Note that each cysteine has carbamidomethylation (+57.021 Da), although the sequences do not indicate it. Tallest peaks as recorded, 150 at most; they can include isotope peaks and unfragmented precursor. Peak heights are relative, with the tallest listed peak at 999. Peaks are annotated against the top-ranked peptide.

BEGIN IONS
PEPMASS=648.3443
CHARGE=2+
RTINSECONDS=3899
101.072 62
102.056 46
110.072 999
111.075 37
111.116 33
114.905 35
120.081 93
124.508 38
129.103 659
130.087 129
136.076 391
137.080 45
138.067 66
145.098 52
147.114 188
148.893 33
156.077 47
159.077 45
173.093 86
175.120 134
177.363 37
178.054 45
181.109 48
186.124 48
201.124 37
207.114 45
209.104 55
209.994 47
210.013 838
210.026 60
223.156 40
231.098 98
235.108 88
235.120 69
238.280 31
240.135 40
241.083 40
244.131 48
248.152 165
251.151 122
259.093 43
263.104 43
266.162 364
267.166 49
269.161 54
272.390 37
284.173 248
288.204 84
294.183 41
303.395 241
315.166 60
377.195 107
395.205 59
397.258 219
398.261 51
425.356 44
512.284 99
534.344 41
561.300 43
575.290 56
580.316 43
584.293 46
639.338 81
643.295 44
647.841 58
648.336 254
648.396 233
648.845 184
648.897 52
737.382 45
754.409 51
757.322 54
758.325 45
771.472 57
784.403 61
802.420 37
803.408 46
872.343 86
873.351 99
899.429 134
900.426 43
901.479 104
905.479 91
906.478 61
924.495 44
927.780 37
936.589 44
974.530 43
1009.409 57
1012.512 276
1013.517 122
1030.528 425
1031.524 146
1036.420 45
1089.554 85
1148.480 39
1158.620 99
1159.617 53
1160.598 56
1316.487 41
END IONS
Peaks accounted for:
ion	m/z
imm. E	102.056
imm. H	110.072
imm. H iso1	111.075
imm. F	120.081
y1-H2O	129.103
y1-NH3	130.087
y1	147.114
internal LH-CO	223.156
b2-H2O	248.152
internal LH	251.151
b2	266.162
b2 iso1	267.166
y2	284.173
b3-H2O	377.195
b3	395.205
y3	397.258
y3 iso1	398.261
y4	512.284
b9^2+	575.290
p-H2O^2+	639.338
y6-NH3	737.382
y6	754.409
b6	784.403
b7	899.429
b7 iso1	900.426
y7	901.479
b8	1012.512
b8 iso1	1013.517
y8	1030.528
y8 iso1	1031.524
y9	1158.620
y9 iso1	1159.617
Potential peptides: {"HKEFLEN(+0.98)LHK": "99%"}
Modifications: deamidation on N7 | Calculated mass: 1294.6670 Da | Precursor mass error: +5.4 ppm | Intensity explained: 50% | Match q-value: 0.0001 | From protein: ATP synthase F1 subunit epsilon (BcDNA:RE33866, Q0E8X8) | Organism: Drosophila melanogaster | Precursor neutral mass: 1294.674 Da | Order not shown by the fragments: L5-E6

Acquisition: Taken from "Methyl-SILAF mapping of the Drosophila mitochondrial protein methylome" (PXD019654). The sample under study is from Drosophila melanogaster. The study maps mitochondrial protein methylation in Drosophila larvae using stable isotope labelling of amino acids in flies (methyl-SILAF) on holidic food. These runs appear to test whether folate species contribute methyl groups to proteins: larvae were fed heavy-labelled serine and total lysates were compared with a background run. Digestion: trypsin. These are HCD spectra.